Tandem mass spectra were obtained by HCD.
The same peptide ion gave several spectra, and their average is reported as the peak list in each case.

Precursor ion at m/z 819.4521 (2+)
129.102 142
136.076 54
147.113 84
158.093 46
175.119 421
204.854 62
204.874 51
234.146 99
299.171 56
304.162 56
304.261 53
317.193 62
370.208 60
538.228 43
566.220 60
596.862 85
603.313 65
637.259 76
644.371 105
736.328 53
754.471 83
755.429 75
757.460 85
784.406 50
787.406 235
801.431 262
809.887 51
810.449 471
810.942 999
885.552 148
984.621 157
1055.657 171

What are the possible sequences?
#1 QTESHAVKIVVEAAR | 99%

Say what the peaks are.
158.093 (y1-NH3), 175.119 (y1), 317.193 (y3), 566.220 (b5-NH3), 637.259 (b6-NH3), 644.371 (y6), 736.328 (b7-NH3), 755.429 (y14(2+)), 757.460 (y7), 810.449 (parent-H2O(2+)), 810.942 (parent-NH3(2+)), 885.552 (y8), 984.621 (y9), 1055.657 (y10)

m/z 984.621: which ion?
Ion y9 is the peak at m/z 984.621: the last 9 residues (VKIVVEAAR), charge 1+.

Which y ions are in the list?
y1, y3, y6, y7, y8, y9, y10 and y14.

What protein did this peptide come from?
Uridine phosphorylase (udp, P12758), residues 236 to 250.

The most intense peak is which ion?
The identity of the m/z 810.942 peak is parent-NH3(2+): the whole peptide after loss of ammonia.